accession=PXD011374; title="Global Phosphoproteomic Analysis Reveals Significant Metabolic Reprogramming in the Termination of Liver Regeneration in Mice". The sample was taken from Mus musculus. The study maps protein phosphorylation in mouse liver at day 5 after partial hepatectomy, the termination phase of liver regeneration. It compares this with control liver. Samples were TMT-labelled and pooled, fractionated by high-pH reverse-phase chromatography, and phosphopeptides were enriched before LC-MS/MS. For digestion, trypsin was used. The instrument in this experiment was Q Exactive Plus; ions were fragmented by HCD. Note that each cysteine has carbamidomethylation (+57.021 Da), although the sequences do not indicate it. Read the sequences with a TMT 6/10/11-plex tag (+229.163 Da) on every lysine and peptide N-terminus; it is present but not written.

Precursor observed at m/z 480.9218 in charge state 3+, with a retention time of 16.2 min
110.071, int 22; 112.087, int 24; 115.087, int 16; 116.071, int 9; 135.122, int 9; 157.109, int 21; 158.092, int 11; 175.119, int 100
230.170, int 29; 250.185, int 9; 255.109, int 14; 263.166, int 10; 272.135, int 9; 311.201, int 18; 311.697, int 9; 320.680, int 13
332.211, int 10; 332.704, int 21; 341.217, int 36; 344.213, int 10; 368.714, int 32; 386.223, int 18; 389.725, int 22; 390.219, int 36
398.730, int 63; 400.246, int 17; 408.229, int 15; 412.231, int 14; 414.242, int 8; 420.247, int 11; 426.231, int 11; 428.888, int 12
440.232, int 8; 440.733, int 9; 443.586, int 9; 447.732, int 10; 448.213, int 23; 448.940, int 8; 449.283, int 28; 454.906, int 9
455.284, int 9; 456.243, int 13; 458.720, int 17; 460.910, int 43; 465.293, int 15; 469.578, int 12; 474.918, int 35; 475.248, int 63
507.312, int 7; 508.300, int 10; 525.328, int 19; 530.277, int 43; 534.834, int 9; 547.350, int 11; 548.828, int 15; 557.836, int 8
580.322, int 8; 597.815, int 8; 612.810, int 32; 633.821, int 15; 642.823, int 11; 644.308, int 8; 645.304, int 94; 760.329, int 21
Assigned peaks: 112.09 = immonium R-NH3, 157.11 = y1-H2O, 158.09 = y1-NH3, 175.12 = y1, 230.17 = cleaved tag, 263.17 = y4++, 272.14 = DR internal, 332.70 = y5-NH3++, 341.22 = y5++, 344.21 = b1, 389.73 = y6-H2O++, 390.22 = y6-NH3++, 398.73 = y6++, 447.73 = y7-NH3++, 456.24 = y7++, 458.72 = b6++, 474.92 = p-H2O+++, 475.25 = p-NH3+++, 507.31 = y4-H2O, 508.30 = y4-NH3, 525.33 = y4, 530.28 = b3, 633.82 = b9++, 645.30 = b4, 760.33 = b5
Best match: NADDDRPPRR
Certainty: 99%
PTMs: only the fixed ones
Molecular formula: C55[13C]4H98N21[15N]O20
Bonds covered: 6 of 9
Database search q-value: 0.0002
Source protein: Eukaryotic translation initiation factor 3 subunit A (Eif3a, P23116)
Residues: 991-1000
Organism: Mus musculus
Neutral mass: 1439.744 Da
Order not shown by the fragments: A2-D3, P7-R9